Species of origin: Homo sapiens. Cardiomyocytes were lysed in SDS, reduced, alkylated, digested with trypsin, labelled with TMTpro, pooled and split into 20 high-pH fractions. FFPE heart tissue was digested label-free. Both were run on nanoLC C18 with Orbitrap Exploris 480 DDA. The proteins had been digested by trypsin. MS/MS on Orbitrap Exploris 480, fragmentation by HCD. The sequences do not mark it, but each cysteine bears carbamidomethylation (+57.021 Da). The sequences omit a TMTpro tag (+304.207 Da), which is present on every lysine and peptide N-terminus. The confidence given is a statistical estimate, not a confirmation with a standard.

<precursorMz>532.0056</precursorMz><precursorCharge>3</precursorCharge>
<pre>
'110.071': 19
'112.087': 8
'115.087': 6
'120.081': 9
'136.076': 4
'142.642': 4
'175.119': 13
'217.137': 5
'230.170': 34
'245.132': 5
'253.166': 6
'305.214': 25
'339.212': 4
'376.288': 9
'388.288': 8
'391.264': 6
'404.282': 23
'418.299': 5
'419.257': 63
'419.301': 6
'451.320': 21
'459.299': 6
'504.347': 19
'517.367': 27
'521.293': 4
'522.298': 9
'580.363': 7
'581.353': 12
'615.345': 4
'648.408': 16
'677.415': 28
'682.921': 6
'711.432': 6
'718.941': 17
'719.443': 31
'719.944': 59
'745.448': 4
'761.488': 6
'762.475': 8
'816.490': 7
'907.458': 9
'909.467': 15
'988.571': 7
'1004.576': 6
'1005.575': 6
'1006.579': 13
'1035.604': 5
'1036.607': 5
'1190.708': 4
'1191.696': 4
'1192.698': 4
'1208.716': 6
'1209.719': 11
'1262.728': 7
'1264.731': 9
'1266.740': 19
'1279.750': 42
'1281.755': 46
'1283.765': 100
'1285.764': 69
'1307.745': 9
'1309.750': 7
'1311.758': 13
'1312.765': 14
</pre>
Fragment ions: y1 +K at 451.320, y2 +E at 580.363, y3 +P at 677.415, y3++ at 339.212, b1 +V at 404.282, b2 +L at 517.367, b3 +M at 648.408, b4 +L at 761.488, b5++ +R at 459.299, y4-NH3 at 816.490, a1 at 376.288, immonium R-NH3 at 112.087, tag ion at 305.214
Match: VLMLRPEK (prob. 99%)
Theoretical neutral mass: 1592.9933 Da
Precursor mass error: +1.0 ppm
Explained intensity: 19%
Cleavages seen: 7 of 7
Protein: General transcription factor 3C polypeptide 5 (GTF3C5, Q9Y5Q8)
Residues: 149-156
Species: Homo sapiens